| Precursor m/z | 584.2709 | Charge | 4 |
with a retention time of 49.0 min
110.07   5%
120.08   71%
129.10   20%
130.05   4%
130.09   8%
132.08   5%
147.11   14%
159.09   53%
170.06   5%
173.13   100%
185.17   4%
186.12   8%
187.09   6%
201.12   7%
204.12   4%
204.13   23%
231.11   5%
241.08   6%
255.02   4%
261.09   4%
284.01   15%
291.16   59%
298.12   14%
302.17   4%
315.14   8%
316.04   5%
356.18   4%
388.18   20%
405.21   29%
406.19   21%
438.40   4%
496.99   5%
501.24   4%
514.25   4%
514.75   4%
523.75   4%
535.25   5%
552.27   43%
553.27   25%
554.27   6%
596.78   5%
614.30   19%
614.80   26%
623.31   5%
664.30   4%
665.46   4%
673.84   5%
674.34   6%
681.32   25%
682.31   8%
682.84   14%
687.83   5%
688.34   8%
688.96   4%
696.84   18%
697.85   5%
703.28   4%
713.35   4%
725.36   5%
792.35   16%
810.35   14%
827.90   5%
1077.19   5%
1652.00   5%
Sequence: SLWQNIAHHGTFMEEFNSGK with an M+1 precursor 0.90
Mods: none
Chemical formula: C104H149N29O31S
Monoisotopic mass: 2332.0695 Da
Cleavages seen: 10 of 19
From protein: Ubiquitin conjugation factor E4 B (UBE4B, O95155)
Explained peaks:
110.07   5% (imm. H)
120.08   71% (imm. F)
129.10   20% (y1-H2O)
130.05   4% (?)
130.09   8% (y1-NH3)
132.08   5% (?)
147.11   14% (y1)
159.09   53% (imm. W)
170.06   5% (?)
173.13   100% (a2)
185.17   4% (?)
186.12   8% (y2-H2O)
187.09   6% (?)
201.12   7% (b2)
204.12   4% (?)
204.13   23% (y2)
231.11   5% (?)
241.08   6% (?)
255.02   4% (?)
261.09   4% (int(ME))
284.01   15% (?)
291.16   59% (y3)
298.12   14% (?)
302.17   4% (?)
315.14   8% (int(WQ))
316.04   5% (?)
356.18   4% (?)
388.18   20% (y4-NH3)
405.21   29% (y4)
406.19   21% (?)
438.40   4% (?)
496.99   5% (?)
501.24   4% (?)
514.25   4% (?)
514.75   4% (?)
523.75   4% (?)
535.25   5% (y5-NH3)
552.27   43% (y5)
553.27   25% (?)
554.27   6% (?)
596.78   5% (?)
614.30   19% (b11-H2O 2+)
614.80   26% (b11-H2O 2+ M+1)
623.31   5% (b11 2+)
664.30   4% (?)
665.46   4% (?)
673.84   5% (?)
674.34   6% (?)
681.32   25% (y6)
682.31   8% (?)
682.84   14% (?)
687.83   5% (b12-H2O 2+)
688.34   8% (b12-NH3 2+)
688.96   4% (?)
696.84   18% (b12 2+)
697.85   5% (?)
703.28   4% (?)
713.35   4% (?)
725.36   5% (b6-NH3)
792.35   16% (y7-H2O)
810.35   14% (y7)
827.90   5% (?)
1077.19   5% (?)
1652.00   5% (?)

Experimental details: The origin of the sample is Homo sapiens. The digestion used trypsin. MS2 fragmentation method: HCD.